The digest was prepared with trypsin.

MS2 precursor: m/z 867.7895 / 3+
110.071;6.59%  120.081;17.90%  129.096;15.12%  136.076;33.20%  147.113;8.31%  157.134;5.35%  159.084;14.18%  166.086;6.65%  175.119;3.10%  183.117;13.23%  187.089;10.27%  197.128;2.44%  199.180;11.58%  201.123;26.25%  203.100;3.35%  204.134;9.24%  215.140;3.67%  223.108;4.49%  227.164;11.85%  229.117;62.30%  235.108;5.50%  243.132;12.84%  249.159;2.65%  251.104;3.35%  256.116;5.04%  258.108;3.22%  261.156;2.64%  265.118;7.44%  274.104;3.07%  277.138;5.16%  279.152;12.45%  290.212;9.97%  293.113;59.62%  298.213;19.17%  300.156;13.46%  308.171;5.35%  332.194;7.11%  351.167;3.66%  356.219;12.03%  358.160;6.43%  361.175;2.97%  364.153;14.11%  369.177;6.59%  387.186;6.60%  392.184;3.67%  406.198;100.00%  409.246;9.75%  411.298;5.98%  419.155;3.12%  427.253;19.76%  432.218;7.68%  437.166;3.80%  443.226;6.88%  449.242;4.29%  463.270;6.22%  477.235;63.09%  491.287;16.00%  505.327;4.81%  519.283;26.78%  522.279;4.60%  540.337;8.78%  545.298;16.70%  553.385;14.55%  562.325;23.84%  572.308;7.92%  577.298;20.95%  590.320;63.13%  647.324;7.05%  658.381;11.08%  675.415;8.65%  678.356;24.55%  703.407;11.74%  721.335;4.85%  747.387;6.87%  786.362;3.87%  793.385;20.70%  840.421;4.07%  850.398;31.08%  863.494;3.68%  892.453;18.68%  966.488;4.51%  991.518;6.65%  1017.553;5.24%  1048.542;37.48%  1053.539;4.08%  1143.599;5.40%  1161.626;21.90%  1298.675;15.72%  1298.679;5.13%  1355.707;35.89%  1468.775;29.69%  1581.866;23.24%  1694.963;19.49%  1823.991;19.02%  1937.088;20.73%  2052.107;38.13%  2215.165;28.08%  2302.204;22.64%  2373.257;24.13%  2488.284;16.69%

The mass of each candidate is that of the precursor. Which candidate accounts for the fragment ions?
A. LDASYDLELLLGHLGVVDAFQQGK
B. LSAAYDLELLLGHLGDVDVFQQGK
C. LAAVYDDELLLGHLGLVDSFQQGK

Choice A (LDASYDLELLLGHLGVVDAFQQGK).

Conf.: 0.99
Annotation:
imm(H) 110.071
imm(F) 120.081
imm(Y) 136.076
y1 147.113
a2 201.123
y2 204.134
int(LE-CO) 215.140
int(SY-CO) 223.108
b2 229.117
int(LE) 243.132
int(SY) 251.104
int(DAS) 274.104
b3 300.156
int(LGH) 308.171
y3 332.194
int(LEL) 356.219
int(DLE) 358.160
b4-H2O 369.177
b4 387.186
int(YDL) 392.184
int(DASY) 437.166
y4-NH3 443.226
y11-H2O 2+ 572.308
y6 678.356
y7 793.385
y8 892.453
y9 991.518
y19-H2O 2+ 1017.553
y10 1048.542
y11-H2O 1143.599
y11 1161.626
y12 1298.679
y13 1355.707
y14 1468.775
y15 1581.866
y16 1694.963
y17 1823.991
y18 1937.088
y19 2052.107
y20 2215.165
y21 2302.204
y22 2373.257
y23 2488.284